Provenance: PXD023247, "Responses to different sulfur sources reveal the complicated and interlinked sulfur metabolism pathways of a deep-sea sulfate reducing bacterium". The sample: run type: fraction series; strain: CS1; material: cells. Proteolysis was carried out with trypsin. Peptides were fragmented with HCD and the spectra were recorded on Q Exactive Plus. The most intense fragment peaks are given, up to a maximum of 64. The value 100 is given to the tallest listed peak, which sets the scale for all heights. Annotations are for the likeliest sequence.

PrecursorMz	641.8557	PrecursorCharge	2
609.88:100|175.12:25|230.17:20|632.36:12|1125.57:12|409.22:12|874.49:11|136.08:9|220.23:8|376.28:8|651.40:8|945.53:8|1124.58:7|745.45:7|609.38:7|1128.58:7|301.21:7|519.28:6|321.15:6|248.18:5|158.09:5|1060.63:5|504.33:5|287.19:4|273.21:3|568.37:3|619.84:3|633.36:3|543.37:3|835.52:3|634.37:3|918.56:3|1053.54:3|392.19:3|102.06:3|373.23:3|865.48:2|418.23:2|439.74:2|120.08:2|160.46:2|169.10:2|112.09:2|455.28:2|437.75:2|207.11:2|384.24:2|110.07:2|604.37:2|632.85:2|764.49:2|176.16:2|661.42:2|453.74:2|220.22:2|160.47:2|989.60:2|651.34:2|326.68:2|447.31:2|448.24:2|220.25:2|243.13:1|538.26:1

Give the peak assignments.
175.12 y1 +R, 409.22 y3 +AY, 538.26 y4 +E, 651.34 y5 +L, 865.48 y7 +TI, 287.19 b1 +(tmt)-G, 418.23 b2 +M, 519.28 b3 +T, 632.36 b4 +I, 745.45 b5 +L, 874.49 b6 +E, 945.53 b7 +A, 158.09 y1-NH3, 321.15 y2-NH3, 392.19 y3-NH3, 604.37 a4, 632.85 prec-H2O^2, 102.06 immonium E, 112.09 immonium R-NH3, 136.08 immonium Y, 230.17 tag ion

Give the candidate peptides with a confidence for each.
(tmt)-GMTILEAYR
ID confidence: almost certain
Further peaks fit a co-eluting peptide: (tmt)-AM(ox)AIFGAK(tmt) (2+), giving 376.28 y1, 447.31 y2, 448.24 b2, 504.33 y3, 651.40 y4, 764.49 y5, 835.52 y6